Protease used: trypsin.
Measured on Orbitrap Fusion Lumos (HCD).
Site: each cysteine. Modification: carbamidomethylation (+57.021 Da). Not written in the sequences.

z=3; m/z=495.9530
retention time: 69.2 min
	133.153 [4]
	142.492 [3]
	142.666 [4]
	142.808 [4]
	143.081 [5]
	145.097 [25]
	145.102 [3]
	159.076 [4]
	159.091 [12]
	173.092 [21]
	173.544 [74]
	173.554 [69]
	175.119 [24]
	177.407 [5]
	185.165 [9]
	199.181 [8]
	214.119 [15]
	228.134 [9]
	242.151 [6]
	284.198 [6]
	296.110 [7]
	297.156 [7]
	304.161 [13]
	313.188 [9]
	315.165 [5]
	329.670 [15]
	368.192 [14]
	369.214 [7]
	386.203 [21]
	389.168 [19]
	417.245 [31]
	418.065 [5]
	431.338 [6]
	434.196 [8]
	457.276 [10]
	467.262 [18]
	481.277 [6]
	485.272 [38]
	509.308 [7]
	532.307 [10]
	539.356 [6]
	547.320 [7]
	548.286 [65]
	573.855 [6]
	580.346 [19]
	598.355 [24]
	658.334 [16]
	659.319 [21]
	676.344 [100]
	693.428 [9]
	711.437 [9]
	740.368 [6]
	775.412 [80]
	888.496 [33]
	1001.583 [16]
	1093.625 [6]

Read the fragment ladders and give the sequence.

Charge 3+ and m/z 495.9530 put the neutral mass of the precursor at 1484.837 Da.

Take water plus a proton (19.018) as the start and read the y series from the C-terminus:
y1 175.119: +156.101 = R
y2 304.161: +129.042 = E
y3 417.245: +113.084 = L/I
y4 548.286: +131.041 = M
y5 676.344: +128.058 = Q
y6 775.412: +99.068 = V
y7 888.496: +113.084 = L/I
y8 1001.583: +113.087 = L/I
How far from the last y ion to MH+? 484.26 = a gap (residues unknown)

The b series is read from the N-terminus and starts from a proton (1.007):
b2 173.092: +172.085 = a gap that could be A + T
b4 315.165: +142.073 = tentatively A + A
b5 386.203: +71.038 = A
b6 485.272: +99.069 = V
b7 598.355: +113.083 = L/I
b8 711.437: +113.082 = L/I

That gives <gap 172.085><gap 142.073>AVLLVQMLER; these steps do not settle the rest. Any L could be I.

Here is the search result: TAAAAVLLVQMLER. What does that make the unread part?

- TA: calculated 172.085, observed 172.085
- AA: calculated 142.074, observed 142.073
Calculated mass 1484.838 Da; observed 1484.837 Da.

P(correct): 0.99
Interpreted peaks:
175.119  y1+
304.161  y2+
417.245  y3+
548.286  y4+
676.344  y5+
775.412  y6+
888.496  y7+
1001.583  y8+
173.092  b2+
315.165  b4+
386.203  b5+
485.272  b6+
598.355  b7+
711.437  b8+
658.334  y5-H2O+
659.319  y5-NH3+
329.670  y5-H2O++
297.156  b4-H2O+
368.192  b5-H2O+
467.262  b6-H2O+
580.346  b7-H2O+
693.428  b8-H2O+
145.097  a2+
457.276  a6+
143.081  internal-AA
214.119  internal-AAA
228.134  internal-VQ
242.151  internal-AAV
284.198  internal-AVL
313.188  internal-AAAV